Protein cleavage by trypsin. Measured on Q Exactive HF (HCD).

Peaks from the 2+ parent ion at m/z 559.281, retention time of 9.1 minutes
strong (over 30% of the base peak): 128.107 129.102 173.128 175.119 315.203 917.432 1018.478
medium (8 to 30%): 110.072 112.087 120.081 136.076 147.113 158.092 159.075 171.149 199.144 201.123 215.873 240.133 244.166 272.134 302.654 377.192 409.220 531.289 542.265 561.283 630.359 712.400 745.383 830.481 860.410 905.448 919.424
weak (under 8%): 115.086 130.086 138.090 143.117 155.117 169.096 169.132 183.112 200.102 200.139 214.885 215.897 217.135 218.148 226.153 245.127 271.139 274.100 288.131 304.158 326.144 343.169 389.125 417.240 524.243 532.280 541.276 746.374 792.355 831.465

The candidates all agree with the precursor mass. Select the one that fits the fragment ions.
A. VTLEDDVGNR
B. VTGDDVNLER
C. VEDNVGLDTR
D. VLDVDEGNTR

Select B (VTGDDVNLER). Matching b and y ions: 4 for A, 9 for B, 2 for C and 2 for D.

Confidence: 99%
Explained peaks:
917.43	y8
175.12	y1
173.13	a2
1018.48	y9
201.12	b2
531.29	y4
745.38	y6
630.36	y5
158.09	y1-NH3
860.41	y7
112.09	Imm-R-NH3
240.13	b3-H2O
183.11	b2-H2O
304.16	y2